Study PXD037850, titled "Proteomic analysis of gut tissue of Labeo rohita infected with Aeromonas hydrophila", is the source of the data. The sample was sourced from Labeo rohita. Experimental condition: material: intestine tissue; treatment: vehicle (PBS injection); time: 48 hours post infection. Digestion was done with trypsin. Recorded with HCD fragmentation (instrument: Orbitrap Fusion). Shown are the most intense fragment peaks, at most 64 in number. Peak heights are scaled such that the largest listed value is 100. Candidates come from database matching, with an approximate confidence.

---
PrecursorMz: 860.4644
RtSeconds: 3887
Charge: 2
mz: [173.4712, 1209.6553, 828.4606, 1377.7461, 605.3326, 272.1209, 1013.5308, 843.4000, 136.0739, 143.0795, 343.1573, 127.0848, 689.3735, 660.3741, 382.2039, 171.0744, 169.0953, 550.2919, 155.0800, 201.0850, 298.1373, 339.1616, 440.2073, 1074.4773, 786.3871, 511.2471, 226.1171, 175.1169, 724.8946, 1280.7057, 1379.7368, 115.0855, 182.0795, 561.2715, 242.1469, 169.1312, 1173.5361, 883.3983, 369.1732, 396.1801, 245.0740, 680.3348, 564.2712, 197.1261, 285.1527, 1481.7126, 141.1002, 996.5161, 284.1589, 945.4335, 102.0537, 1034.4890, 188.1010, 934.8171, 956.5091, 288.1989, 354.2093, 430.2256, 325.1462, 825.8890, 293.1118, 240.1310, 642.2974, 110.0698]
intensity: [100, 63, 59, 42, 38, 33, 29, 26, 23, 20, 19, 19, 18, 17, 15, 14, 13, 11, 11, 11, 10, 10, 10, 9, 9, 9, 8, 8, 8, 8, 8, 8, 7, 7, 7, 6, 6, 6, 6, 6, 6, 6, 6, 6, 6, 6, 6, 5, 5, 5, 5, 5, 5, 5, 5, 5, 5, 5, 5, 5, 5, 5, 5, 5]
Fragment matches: y12 = 1209.66, y8 = 828.46, y14 = 1377.75, y12^2 = 605.33, b3 = 272.12, y10 = 1013.53, b2 = 143.08, b4 = 343.16, PG-CO internal = 127.08, y14^2 = 689.37, y6 = 660.37, PVGQ internal = 382.20, AP internal = 169.10, PAPVGQ internal = 550.29, PG internal = 155.08, AE internal = 201.09, EAP internal = 298.14, b5 = 440.21, b6 = 511.25, QP internal = 226.12, y1 = 175.12, y15^2 = 724.89, y13 = 1280.71, a2 = 115.09, PV-CO internal = 169.13, AEAP internal = 369.17, PV internal = 197.13, VGQ internal = 285.15, AP-CO internal = 141.10, y10-NH3 = 996.52, E immonium = 102.05, y9 = 956.51, y2 = 288.20, b4-H2O = 325.15, APA internal = 240.13
Peptide call: AAEAPAPVGQPAPGAFLR
Certainty: 0.99
Monoisotopic mass: 1718.9104 Da | Cleavages seen: 11 of 17 | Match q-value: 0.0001 | Source protein: Putative protein-lysine deacylase ABHD14B (ROHU_034372, A0A498L5N4) | Protein positions: 79-96